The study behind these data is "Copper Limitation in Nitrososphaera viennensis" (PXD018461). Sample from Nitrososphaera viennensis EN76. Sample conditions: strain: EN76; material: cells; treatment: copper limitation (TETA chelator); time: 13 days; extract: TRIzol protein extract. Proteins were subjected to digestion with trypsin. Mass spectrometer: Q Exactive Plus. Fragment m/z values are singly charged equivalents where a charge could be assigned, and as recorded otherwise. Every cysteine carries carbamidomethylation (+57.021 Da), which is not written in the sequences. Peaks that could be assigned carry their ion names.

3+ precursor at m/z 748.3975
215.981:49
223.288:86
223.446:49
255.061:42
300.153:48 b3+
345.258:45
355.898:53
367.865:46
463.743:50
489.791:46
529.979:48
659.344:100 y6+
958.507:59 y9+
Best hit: ALDMLPFVGLDIEGIDGNVVR (prob. 60%)